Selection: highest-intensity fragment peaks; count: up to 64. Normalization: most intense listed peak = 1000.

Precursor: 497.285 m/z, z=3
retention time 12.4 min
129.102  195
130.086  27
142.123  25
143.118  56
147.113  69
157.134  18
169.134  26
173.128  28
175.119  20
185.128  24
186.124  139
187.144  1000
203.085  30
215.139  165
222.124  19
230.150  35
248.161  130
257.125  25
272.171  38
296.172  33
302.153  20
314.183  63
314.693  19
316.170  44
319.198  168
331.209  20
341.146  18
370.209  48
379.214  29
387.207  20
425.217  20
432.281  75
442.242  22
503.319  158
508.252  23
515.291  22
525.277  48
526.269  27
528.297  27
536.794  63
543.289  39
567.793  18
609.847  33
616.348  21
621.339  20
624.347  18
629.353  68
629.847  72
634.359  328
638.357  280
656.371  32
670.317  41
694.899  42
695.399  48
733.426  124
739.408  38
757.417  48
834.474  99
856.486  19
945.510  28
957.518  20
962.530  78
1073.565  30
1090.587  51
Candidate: TLGKQQTVMAIATK, probability 99%
Mods: none; Share of listed intensity explained: 86%; Backbone bonds with an ion: 13 of 13; Protein: Piwi-like protein 1 (Piwil1, Q9JMB7); Taxon: Mus musculus; Neutral mass: 1488.833 Da; Stretches of unproven order: none
Explained peaks:
ion	m/z
y1	147.11
y2	248.16
y3	319.20
y4	432.28
y5	503.32
y6	634.36
y7	733.43
y8	834.47
y9	962.53
y10	1090.59
y11++	609.85
y12++	638.36
y13++	694.90
b2	215.14
b6	656.37
b7	757.42
b7++	379.21
b8	856.49
y1-H2O	129.10
y1-NH3	130.09
y2-H2O	230.15
y6-H2O	616.35
y9-NH3	945.51
y10-NH3	1073.57
y10-H2O++	536.79
y12-H2O++	629.35
y12-NH3++	629.85
b7-H2O	739.41
b7-H2O++	370.21
a2	187.14
AI-CO internal	157.13
AI internal	185.13
GK internal	186.12
MA internal	203.09
QQ internal	257.13
VMA internal	302.15
GKQ internal	314.18
MAI internal	316.17
MAIA internal	387.21
GKQQ internal	442.24
y13++ isotope	695.40

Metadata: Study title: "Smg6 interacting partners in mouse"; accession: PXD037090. The sample under study is from Mus musculus. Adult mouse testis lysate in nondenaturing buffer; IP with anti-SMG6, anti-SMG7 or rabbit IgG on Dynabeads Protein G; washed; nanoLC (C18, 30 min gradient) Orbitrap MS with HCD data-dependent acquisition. Conditions of this sample: material: chromatoid body from testis; genotype: control (Smg6 floxed, Ngn3-Cre negative); extract: DDX4 immunoprecipitation (chromatoid body isolation). The proteins had been digested by trypsin. Recorded with HCD fragmentation (instrument: LTQ Orbitrap Elite).